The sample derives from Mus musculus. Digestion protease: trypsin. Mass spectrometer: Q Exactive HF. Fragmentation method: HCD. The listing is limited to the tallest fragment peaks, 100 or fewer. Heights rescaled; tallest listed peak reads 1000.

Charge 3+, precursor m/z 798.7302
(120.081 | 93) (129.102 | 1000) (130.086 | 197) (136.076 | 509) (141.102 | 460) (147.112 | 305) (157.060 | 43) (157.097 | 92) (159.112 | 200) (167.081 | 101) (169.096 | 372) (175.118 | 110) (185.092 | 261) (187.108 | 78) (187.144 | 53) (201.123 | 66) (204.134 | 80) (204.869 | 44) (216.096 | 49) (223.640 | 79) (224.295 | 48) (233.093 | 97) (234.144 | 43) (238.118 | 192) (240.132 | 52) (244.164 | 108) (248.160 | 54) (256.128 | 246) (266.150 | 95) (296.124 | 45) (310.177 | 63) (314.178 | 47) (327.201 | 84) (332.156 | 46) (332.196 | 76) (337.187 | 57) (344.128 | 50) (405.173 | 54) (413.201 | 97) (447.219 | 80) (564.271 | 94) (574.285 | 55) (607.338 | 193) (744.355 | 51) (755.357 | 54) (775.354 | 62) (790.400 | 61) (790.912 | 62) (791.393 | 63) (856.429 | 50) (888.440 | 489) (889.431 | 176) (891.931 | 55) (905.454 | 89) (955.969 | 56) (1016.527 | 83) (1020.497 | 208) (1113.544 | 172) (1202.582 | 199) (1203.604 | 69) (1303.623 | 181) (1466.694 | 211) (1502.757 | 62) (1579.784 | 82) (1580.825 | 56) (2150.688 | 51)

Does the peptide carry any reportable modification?
No, nothing to report.

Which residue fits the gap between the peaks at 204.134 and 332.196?
Measured gap 128.062 versus residue mass 128.059: a match to glutamine (Q).

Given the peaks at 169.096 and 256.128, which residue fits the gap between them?
Measured gap 87.032 versus residue mass 87.032: a match to serine (S).

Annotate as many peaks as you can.
y1-H2O = 129.102, y1-NH3 = 130.086, Imm-Y = 136.076, a2 = 141.102, y1 = 147.112, internal PS-CO = 157.097, internal PS-H2O = 167.081, b2 = 169.096, internal PS = 185.092, y2-NH3 = 187.108, y2 = 204.134, internal TM = 233.093, b3-H2O = 238.118, b3 = 256.128, y3 = 332.196, b4-H2O = 337.187, internal PSVE = 413.201, y4 = 447.219, y14^2+ = 790.400, y7 = 791.393, y8 = 888.440, y16^2+ = 905.454, y17^2+ = 955.969, y9 = 1016.527, y18^2+ = 1020.497, y20^2+ = 1113.544, y11 = 1202.582, y12 = 1303.623, y13 = 1466.694, y14 = 1579.784

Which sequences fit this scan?
APSVETMVLYTGEKPSEKDQGK
Confidence: near certain
Next best: -

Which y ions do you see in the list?
y1, y2, y3, y4, y7, y8, y9, y11, y12, y13, y14, y16, y17, y18 and y20.

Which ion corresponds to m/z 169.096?
You are looking at b2 at m/z 169.096, which corresponds to the first 2 residues (AP), charge 1+.

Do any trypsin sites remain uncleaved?
1 (after K18).